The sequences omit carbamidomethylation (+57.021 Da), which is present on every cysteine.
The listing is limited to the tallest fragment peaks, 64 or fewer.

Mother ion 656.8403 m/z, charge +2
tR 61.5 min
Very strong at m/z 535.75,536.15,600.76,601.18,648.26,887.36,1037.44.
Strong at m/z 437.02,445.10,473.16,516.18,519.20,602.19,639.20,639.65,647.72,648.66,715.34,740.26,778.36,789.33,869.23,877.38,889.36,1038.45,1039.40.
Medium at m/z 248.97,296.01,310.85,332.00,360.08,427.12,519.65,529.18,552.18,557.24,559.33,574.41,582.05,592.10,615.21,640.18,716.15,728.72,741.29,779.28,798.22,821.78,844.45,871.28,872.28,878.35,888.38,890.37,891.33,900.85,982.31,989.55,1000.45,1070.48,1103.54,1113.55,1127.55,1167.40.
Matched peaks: 445.10 is y4 or y8++; 601.18 is y11++; 648.26 is prec-H2O++; 648.66 is prec-NH3++; 889.36 is y8; 890.37 is y8 isotope
Candidates:
1. [Gln->pyro-Glu]-QQALDTDLAVQK (0.90)
Mods: cyclisation to pyroglutamate on the N-terminus
Precursor mass error: -0.8 ppm
Explained intensity: 14%
Bonds covered: 2 of 11
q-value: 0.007
Observed mass: 1311.666 Da
Residues the ladder does not order: Q2-L4, D5-K12

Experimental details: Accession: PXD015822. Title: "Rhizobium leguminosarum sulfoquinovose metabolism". Sample from Rhizobium cf. leguminosarum. The study examines how Rhizobium leguminosarum metabolises sulfoquinovose by comparing whole-cell proteomes of cultures grown with and without sulfoquinovose. Five biological replicates per growth condition were analysed by label-free quantification. Recorded for this sample: material: whole cell lysate; treatment: sulfoquinovose. Proteins were digested with trypsin. The measurements used LTQ Orbitrap Elite as the mass spectrometer and CID for fragmentation. Fragment masses are of low resolution, good to about 0.5 m/z.